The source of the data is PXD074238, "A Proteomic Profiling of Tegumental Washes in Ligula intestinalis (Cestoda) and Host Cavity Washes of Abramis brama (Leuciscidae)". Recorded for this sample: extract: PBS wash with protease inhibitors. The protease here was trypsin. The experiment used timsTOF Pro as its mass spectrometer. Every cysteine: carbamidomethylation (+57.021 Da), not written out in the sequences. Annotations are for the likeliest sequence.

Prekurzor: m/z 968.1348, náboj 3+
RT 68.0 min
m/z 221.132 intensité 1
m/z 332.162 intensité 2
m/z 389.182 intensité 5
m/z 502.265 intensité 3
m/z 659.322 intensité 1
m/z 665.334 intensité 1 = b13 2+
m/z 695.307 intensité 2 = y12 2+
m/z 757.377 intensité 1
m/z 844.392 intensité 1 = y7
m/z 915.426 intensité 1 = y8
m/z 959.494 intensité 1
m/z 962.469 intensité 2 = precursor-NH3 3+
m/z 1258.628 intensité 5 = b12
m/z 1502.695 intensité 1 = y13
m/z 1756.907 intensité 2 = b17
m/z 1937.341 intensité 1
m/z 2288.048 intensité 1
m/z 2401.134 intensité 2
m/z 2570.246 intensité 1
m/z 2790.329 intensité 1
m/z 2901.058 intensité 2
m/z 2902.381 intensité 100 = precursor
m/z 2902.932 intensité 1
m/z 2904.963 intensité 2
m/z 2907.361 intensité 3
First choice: (fo)-AFAGILKDEDVAAALKDCAAADSFNYK, tentative, 40%